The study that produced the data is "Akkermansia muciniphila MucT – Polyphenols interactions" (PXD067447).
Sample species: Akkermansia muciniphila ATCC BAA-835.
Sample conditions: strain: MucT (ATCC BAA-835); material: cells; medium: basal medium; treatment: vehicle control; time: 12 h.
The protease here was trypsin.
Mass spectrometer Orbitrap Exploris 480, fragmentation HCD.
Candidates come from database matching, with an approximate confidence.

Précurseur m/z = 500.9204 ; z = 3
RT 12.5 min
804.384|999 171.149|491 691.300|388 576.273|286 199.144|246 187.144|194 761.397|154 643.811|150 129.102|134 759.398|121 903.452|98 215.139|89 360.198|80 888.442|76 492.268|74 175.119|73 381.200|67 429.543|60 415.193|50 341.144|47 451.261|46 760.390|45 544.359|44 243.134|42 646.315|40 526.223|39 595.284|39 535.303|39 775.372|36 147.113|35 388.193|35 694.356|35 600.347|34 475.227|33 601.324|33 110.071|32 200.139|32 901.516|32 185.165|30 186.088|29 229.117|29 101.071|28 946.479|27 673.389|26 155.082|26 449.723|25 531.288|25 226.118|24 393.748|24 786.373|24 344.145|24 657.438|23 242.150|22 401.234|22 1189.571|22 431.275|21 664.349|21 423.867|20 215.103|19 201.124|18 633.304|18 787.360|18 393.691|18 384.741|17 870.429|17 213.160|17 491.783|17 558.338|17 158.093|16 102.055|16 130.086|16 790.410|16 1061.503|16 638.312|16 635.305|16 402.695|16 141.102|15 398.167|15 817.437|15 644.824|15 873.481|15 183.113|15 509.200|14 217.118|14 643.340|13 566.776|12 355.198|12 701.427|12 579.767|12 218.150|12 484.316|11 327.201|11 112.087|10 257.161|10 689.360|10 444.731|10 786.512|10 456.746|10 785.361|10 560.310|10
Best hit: TLPGADGQPETMRK - high, 99%
Modified residues: none | Elemental formula: C62H105N19O22S | Mass error: -0.6 ppm | Bond coverage: 9 of 13 | From protein: 2-succinyl-5-enolpyruvyl-6-hydroxy-3-cyclohexene-1-carboxylate synthase (menD, B2UPN5) | Protein's organism: Akkermansia muciniphila | Residues the ladder does not order: T1-L2, G7-Q8, T11-R13
Marked peaks: immonium Q (101.071); immonium E (102.055); immonium R-NH3 (112.087); y1-H2O (129.102); y1-NH3 (130.086); y1 (147.113); a2 (187.144); b2 (215.139); y6²⁺ (381.200); y12³⁺ (429.543); y4 (535.303); y10²⁺ (566.776); y11²⁺ (595.284); y12-NH3²⁺ (635.305); y12²⁺ (643.811); y5 (664.349); y6 (761.397); y8 (946.479); y9 (1061.503); y11 (1189.571)
Further peaks fit a co-eluting peptide: VVLDTDNAR [z=2] - y1 (175.119); b2 (199.144); y3 (360.198); y4 (475.227); y5 (576.273); y6 (691.300); y7 (804.384); y8 (903.452)